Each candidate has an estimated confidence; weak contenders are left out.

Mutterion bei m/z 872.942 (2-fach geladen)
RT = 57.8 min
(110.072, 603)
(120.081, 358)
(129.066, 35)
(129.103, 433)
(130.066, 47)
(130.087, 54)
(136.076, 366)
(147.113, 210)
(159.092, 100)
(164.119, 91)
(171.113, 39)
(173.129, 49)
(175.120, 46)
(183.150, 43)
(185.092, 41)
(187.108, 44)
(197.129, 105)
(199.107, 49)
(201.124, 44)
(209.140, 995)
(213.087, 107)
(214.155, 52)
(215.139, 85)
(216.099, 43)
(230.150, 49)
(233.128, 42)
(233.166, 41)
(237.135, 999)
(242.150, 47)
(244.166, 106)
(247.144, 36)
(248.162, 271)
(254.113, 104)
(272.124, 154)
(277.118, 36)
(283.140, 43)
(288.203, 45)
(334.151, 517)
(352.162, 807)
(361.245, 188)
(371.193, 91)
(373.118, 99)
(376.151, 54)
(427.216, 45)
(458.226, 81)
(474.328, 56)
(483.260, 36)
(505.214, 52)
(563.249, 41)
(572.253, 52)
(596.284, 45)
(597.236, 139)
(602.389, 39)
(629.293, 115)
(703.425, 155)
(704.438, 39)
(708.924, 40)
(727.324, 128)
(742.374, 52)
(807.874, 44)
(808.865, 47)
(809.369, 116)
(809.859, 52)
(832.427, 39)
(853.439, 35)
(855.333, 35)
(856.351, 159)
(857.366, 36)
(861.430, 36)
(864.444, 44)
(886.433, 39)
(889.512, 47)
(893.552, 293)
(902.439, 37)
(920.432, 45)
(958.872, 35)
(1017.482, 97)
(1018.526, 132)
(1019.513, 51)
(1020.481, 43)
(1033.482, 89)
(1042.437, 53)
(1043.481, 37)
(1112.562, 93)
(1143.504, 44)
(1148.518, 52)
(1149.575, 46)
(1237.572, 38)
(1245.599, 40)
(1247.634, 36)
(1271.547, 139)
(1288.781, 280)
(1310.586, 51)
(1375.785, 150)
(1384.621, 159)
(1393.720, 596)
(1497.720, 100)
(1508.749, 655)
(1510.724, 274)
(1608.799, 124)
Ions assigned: 147.113 = y1+, 248.162 = y2+, 361.245 = y3+, 474.328 = y4+, 602.389 = y5+, 889.512 = y7+, 1393.720 = y11+, 1508.749 = y12+, 237.135 = b2+, 352.162 = b3+, 596.284 = b5+, 727.324 = b6+, 1042.437 = b8+, 1143.504 = b9+, 572.253 = b9++, 1271.547 = b10+, 1497.720 = b12+, 129.103 = y1-H2O+, 130.087 = y1-NH3+, 230.150 = y2-H2O+, 334.151 = b3-H2O+, 563.249 = b9-H2O++, 209.140 = a2+, 185.092 = internal DP-CO, 197.129 = internal IT-H2O, 213.087 = internal DP, 214.155 = internal QI-CO, 215.139 = internal IT, 242.150 = internal QI, 505.214 = internal PFME, 110.072 = immonium H, 120.081 = immonium F, 159.092 = immonium W
Likeliest peptide: HVDPFMEWTQIITK [confident]
Modified residues: none; Formula: C81H121N19O22S; Monoisotopic mass: 1743.8654 Da; Share of listed intensity explained: 60%; Species: Homo sapiens

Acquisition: This sample is of Homo sapiens origin. The proteins underwent trypsin digestion. Spectra were acquired by HCD fragmentation.